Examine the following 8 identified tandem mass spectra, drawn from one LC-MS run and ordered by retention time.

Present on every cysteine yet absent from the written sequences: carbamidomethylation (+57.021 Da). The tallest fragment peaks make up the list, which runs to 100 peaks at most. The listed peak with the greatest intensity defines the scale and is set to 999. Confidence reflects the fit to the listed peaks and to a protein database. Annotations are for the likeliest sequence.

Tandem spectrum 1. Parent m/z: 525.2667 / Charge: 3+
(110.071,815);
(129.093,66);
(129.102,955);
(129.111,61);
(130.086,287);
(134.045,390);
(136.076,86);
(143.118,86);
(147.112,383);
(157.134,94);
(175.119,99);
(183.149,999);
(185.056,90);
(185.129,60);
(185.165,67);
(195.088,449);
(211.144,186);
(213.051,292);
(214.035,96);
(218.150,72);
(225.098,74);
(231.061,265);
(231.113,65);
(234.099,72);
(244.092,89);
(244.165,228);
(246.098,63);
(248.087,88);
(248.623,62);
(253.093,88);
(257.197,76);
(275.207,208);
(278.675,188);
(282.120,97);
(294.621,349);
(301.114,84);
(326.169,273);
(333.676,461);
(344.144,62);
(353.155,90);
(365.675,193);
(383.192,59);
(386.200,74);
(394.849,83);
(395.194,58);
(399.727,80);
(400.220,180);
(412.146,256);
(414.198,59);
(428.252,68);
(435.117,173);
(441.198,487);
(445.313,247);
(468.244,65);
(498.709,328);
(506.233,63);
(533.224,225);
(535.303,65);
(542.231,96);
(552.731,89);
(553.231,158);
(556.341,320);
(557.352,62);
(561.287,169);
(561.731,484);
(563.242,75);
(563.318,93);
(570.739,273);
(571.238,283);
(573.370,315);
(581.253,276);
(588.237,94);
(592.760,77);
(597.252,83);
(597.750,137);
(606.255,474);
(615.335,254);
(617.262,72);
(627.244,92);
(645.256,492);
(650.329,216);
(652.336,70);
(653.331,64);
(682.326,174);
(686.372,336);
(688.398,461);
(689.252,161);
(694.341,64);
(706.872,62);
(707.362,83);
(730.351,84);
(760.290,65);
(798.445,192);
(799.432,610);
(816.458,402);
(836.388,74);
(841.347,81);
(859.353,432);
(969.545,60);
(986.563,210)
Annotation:
147.112	y1 +K
275.207	y2 +K
445.313	y4 +GL
573.370	y5 +Q
688.398	y6 +D
816.458	y7 +Q
986.563	y9 +GI
682.326	y12++ +DDM[+15.9949]
211.144	b2 +PI
326.169	b3 +D
441.198	b4 +D
588.237	b5 +M[+15.9949]
645.256	b6 +G
129.102	y1-H2O
130.086	y1-NH3
257.197	y2-H2O
556.341	y5-NH3
278.675	y5-NH3++
798.445	y7-H2O
799.432	y7-NH3
399.727	y7-H2O++
400.220	y7-NH3++
969.545	y9-NH3
650.329	y12-CH4SO++
730.351	y13-NH3++
581.253	b6-CH4SO
627.244	b6-H2O
694.341	b7-CH4SO
183.149	a2
617.262	a6
301.114	internal-DQG
344.144	internal-IDD
414.198	internal-GIQD
435.117	internal-DDM[+15.9949]G
Candidate: PIDDM[+15.9949]GIQDQGLKK (prob. 99%)

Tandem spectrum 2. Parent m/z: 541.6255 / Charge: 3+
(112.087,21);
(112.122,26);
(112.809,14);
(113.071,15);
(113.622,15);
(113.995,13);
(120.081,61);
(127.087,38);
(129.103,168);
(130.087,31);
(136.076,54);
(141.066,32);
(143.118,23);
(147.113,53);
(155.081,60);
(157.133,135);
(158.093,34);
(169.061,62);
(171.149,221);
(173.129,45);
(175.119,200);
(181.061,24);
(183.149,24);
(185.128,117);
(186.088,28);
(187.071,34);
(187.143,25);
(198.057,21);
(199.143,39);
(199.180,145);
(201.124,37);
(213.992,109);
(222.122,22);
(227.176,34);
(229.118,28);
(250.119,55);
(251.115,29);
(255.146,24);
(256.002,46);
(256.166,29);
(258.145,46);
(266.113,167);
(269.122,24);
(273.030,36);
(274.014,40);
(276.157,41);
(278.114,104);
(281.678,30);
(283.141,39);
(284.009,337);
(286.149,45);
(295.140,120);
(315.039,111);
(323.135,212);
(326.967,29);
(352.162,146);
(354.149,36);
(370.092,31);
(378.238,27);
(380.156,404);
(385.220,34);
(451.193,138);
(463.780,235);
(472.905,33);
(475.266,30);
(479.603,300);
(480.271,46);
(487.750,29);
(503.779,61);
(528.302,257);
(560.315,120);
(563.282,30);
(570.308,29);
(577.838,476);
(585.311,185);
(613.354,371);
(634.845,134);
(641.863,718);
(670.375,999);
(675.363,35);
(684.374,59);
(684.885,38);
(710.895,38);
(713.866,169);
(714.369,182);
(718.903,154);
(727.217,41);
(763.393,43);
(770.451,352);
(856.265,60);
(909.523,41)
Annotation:
175.119	y1 +R
560.315	y5
770.451	y7 +PL
463.780	y8++ +R
528.302	y9++ +E
577.838	y10++ +V
613.354	y11++ +A
641.863	y12++ +G
670.375	y13++ +G
718.903	y14++ +P
479.603	y14+++
187.071	b2 +EG
158.093	y1-NH3
909.523	y8-NH3
169.061	b2-H2O
266.113	b3-H2O
323.135	b4-H2O
380.156	b5-H2O
451.193	b6-H2O
127.087	internal-GP-CO
155.081	internal-GP
173.129	internal-LS-CO
186.088	internal-NA
201.124	internal-LS
229.118	internal-VE
269.122	internal-GPGG
283.141	internal-PGGA
286.149	internal-ER
385.220	internal-VER
112.087	imm R-NH3
Candidate: EGPGGAVERPLSLNAR (prob. 99%)

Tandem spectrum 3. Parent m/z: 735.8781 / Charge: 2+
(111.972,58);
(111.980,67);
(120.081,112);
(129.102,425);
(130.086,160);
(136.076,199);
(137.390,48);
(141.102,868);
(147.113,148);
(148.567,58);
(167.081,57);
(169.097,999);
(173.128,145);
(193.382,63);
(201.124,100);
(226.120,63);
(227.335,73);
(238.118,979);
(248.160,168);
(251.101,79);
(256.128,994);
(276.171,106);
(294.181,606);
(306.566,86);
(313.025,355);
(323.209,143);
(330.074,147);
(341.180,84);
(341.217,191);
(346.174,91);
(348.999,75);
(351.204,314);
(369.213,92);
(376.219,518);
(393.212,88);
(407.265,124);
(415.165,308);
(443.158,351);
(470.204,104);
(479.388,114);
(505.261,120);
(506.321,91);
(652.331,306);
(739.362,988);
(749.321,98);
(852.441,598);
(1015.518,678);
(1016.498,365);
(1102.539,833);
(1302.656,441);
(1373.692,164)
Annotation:
147.113	y1 +K
248.160	y2 +T
376.219	y4 +GA
505.261	y5 +E
652.331	y6 +F
739.362	y7 +S
852.441	y8 +L
1015.518	y9 +Y
1102.539	y10 +S
1302.656	y12 +SL
1373.692	y13 +A
169.097	b2 +PA
256.128	b3 +S
369.213	b4 +L
129.102	y1-H2O
130.086	y1-NH3
238.118	b3-H2O
351.204	b4-H2O
141.102	a2
341.217	a4
173.128	internal-SL-CO
201.124	internal-SL
251.101	internal-SY
120.081	imm F
136.076	imm Y
Candidate: PASLSYLSFEGATK (prob. 99%)

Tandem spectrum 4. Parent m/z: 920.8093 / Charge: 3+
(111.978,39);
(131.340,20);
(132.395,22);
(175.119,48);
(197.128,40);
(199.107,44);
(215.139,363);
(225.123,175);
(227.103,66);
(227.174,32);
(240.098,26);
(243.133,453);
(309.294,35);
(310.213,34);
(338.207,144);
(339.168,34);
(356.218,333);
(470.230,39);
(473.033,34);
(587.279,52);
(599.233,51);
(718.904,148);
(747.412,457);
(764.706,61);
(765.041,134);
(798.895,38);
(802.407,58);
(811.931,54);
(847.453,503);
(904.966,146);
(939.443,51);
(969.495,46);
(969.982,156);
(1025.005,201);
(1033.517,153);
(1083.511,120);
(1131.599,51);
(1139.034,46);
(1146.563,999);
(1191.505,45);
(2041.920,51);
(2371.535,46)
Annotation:
175.119	y1 +R
718.904	y14++
747.412	y15++ +G
811.931	y16++ +E
847.453	y17++ +A
904.966	y18++ +D
969.495	y19++ +E
1033.517	y20++ +Q
1146.563	y22++ +PE
802.407	y23+++ +L
243.133	b2 +EL
356.218	b3 +L
1025.005	y20-NH3++
225.123	b2-H2O
338.207	b3-H2O
215.139	a2
199.107	internal-PE-CO
227.103	internal-PE
227.174	internal-LL
599.233	internal-PEQED
Candidate: ELLLPEQEDAEGPGGAVERPLSLNAR (prob. 90%)

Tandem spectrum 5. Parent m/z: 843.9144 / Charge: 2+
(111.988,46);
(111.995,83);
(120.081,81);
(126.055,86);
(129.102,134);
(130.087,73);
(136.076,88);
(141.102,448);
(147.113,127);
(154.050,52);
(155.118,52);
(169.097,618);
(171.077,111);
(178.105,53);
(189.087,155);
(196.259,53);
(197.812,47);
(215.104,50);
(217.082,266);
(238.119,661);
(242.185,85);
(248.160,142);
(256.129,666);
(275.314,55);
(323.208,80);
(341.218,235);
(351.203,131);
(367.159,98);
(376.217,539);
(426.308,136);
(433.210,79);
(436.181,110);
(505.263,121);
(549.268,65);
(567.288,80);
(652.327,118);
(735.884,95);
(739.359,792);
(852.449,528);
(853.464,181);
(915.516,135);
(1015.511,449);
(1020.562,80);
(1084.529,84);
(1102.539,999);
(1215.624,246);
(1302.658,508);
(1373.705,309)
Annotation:
147.113	y1 +K
248.160	y2 +T
376.217	y4 +GA
505.263	y5 +E
652.327	y6 +F
739.359	y7 +S
852.449	y8 +L
1015.511	y9 +Y
1102.539	y10 +S
1215.624	y11 +L
1302.658	y12 +S
1373.705	y13 +A
735.884	y14++ +P
217.082	b2 +SE
129.102	y1-H2O
130.087	y1-NH3
1084.529	y10-H2O
367.159	b4-H2O
189.087	a2
141.102	internal-PA-CO
169.097	internal-PA
238.119	internal-PAS-H2O
256.129	internal-PAS
120.081	imm F
136.076	imm Y
Candidate: SEPASLSYLSFEGATK (prob. 99%)

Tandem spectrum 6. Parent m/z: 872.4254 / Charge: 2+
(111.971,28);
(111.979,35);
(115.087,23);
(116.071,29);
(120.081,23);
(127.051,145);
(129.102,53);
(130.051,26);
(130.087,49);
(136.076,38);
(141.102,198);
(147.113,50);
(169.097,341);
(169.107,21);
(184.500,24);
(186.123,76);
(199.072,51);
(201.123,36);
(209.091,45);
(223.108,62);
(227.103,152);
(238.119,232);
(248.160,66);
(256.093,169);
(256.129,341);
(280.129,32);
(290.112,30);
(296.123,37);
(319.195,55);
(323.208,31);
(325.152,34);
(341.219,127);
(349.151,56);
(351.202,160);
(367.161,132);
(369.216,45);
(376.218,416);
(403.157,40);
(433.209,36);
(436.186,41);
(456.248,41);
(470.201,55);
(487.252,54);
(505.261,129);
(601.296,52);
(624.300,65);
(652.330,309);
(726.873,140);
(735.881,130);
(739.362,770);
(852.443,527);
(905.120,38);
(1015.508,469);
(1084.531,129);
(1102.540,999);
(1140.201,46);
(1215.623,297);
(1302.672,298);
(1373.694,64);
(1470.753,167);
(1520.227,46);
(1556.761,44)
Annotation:
147.113	y1 +K
248.160	y2 +T
319.195	y3 +A
376.218	y4 +G
505.261	y5 +E
652.330	y6 +F
739.362	y7 +S
852.443	y8 +L
1015.508	y9 +Y
1102.540	y10 +S
1215.623	y11 +L
1373.694	y13 +AS
1470.753	y14 +P
735.881	y14++
129.102	y1-H2O
130.087	y1-NH3
487.252	y5-H2O
1084.531	y10-H2O
726.873	y14-H2O++
127.051	b2-H2O
256.093	b3-H2O
624.300	b7-H2O
141.102	internal-PA-CO
169.097	internal-PA
201.123	internal-SL
209.091	internal-EP-H2O
227.103	internal-EP
238.119	internal-PAS-H2O
256.129	internal-PAS
369.216	internal-PASL
456.248	internal-PASLS
120.081	imm F
136.076	imm Y
Candidate: GSEPASLSYLSFEGATK (prob. 99%)

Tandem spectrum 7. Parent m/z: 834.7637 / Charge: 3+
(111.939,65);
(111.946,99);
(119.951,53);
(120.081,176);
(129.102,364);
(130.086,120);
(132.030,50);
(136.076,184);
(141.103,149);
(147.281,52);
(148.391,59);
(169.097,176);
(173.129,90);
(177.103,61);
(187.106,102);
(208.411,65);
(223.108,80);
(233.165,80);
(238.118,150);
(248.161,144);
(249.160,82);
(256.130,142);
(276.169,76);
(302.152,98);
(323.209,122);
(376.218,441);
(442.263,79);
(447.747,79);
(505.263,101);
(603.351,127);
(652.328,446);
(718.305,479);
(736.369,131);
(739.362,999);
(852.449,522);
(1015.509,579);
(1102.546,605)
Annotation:
248.161	y2 +TK
376.218	y4 +GA
505.263	y5 +E
652.328	y6 +F
739.362	y7 +S
852.449	y8 +L
1015.509	y9 +Y
1102.546	y10 +S
603.351	b5
129.102	y1-H2O
130.086	y1-NH3
233.165	a2
141.103	internal-PA-CO
169.097	internal-PA
238.118	internal-PAS-H2O
256.130	internal-PAS
276.169	internal-FK
442.263	internal-KVDV
120.081	imm F
136.076	imm Y
Candidate: IFKVDVGGSEPASLSYLSFEGATK (prob. 90%)

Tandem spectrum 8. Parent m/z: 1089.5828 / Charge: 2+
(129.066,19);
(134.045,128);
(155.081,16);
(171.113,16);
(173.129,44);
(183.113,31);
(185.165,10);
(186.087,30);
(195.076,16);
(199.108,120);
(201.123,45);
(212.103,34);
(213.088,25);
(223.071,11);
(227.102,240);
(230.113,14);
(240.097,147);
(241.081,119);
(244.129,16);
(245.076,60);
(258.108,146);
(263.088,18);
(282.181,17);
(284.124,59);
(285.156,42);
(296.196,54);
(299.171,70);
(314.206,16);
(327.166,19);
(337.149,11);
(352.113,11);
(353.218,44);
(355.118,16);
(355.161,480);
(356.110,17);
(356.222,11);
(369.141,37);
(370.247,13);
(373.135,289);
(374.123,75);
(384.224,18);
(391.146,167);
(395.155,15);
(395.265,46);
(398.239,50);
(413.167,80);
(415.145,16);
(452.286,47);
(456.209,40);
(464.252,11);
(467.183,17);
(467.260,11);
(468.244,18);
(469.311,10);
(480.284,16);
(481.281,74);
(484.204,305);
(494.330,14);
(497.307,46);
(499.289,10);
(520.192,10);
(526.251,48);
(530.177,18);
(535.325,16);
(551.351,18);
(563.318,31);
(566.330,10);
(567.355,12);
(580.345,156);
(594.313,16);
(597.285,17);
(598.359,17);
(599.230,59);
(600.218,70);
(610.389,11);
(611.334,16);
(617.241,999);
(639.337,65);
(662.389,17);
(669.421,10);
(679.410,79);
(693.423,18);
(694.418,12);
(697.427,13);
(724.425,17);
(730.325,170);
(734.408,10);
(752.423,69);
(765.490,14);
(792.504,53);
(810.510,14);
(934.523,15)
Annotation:
134.045	y1 +D
263.088	y2 +E
391.146	y3 +Q
520.192	y4 +E
617.241	y5 +P
730.325	y6 +L
201.123	b2 +TV
314.206	b3 +L
499.289	b5 +GQ
598.359	b6 +V
697.427	b7 +V
810.510	b8 +L
245.076	y2-H2O
373.135	y3-H2O
374.123	y3-NH3
599.230	y5-H2O
600.218	y5-NH3
183.113	b2-H2O
296.196	b3-H2O
353.218	b4-H2O
481.281	b5-H2O
580.345	b6-H2O
679.410	b7-H2O
792.504	b8-H2O
173.129	a2
155.081	internal-PG
171.113	internal-LG
186.087	internal-GQ
199.108	internal-PE-CO
227.102	internal-PE
230.113	internal-EQ-CO
240.097	internal-EQ-H2O
258.108	internal-EQ
284.124	internal-PGE
285.156	internal-GQV
299.171	internal-LGQ
337.149	internal-PEQ-H2O
355.161	internal-PEQ
384.224	internal-GQVV
398.239	internal-VLGQ
413.167	internal-PGEE
468.244	internal-LPEQ
484.204	internal-PEQE
526.251	internal-PGEEL
639.337	internal-PGEELL
Candidate: TVLGQVVLPGEELLLPEQED (prob. 99%)

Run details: Species of origin: Homo sapiens. MS/MS fragmentation: HCD.